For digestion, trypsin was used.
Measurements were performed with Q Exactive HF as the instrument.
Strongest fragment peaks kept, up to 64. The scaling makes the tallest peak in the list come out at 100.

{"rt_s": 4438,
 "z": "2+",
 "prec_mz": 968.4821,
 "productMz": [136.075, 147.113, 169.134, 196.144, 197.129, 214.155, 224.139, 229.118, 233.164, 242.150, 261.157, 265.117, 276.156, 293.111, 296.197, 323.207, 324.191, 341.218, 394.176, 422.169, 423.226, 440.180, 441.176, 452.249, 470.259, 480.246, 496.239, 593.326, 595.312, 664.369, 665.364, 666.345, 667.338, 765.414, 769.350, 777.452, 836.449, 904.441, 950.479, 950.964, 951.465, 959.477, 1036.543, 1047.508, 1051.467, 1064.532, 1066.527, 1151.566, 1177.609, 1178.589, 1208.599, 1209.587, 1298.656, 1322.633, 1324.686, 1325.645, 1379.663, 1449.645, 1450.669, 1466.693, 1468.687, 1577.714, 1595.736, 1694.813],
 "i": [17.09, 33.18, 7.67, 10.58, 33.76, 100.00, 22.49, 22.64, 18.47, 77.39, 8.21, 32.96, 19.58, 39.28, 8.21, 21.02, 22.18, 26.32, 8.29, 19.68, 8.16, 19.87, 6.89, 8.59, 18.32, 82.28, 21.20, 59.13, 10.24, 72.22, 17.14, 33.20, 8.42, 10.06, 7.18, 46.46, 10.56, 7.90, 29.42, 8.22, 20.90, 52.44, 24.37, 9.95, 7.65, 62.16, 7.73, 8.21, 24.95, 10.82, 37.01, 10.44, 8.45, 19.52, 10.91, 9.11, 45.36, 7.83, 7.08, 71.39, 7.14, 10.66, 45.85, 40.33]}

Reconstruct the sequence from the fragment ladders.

The precursor at m/z 968.4821 with charge 2+ has a neutral mass of 1934.950 Da.

y series, read from the C-terminus, starting from water plus a proton (19.018):
y1 147.113: +128.095 = K
y2 276.156: +129.043 = E
y3 423.226: +147.070 = F
y4 480.246: +57.020 = G
y5 593.326: +113.080 = L/I
y6 664.369: +71.043 = A
y7 777.452: +113.083 = L/I
y9 1036.543: +259.091 = perhaps C(+57.02) + V, or M + Q (order unknown)
y10 1151.566: +115.023 = D
y11 1208.599: +57.033 = G
y12 1322.633: +114.034 = N
y13 1379.663: +57.030 = G
y14 1466.693: +87.030 = S
y15 1595.736: +129.043 = E
y16 1694.813: +99.077 = V
Difference between MH+ and the last y ion: 241.14 = perhaps L/I + Q (order unknown)

The b ions, taken from the N-terminus, build up from a proton (1.007):
b2 242.150: +241.143 = perhaps L/I + Q (order unknown)
b3 341.218: +99.068 = V
b4 470.259: +129.041 = E

Result: [gap 241.143]VESGNGD[gap 259.091]LALGFEK, incomplete where a mass is shown. L is written for L/I.

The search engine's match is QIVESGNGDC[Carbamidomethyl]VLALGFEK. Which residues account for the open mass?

Gap 241.143 -> QI (241.143)
Gap 259.091 -> C[Carbamidomethyl]V (259.099)
Total: 1934.941 Da calculated, 1934.950 Da from the precursor.

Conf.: 99%
Ions assigned: 147.11: y1 +K | 276.16: y2 +E | 423.23: y3 +F | 480.25: y4 +G | 593.33: y5 +L | 664.37: y6 +A | 777.45: y7 +L | 1036.54: y9 +C[Carbamidomethyl]V | 1151.57: y10 +D | 1208.60: y11 +G | 1322.63: y12 +N | 1379.66: y13 +G | 1466.69: y14 +S | 1595.74: y15 +E | 1694.81: y16 +V | 904.44: y17++ +I | 242.15: b2 +QI | 341.22: b3 +V | 470.26: b4 +E | 1449.65: y14-NH3 | 1577.71: y15-H2O | 224.14: b2-H2O | 323.21: b3-H2O | 324.19: b3-NH3 | 452.25: b4-H2O | 214.16: a2 | 959.48: precursor-H2O++ | 229.12: VE internal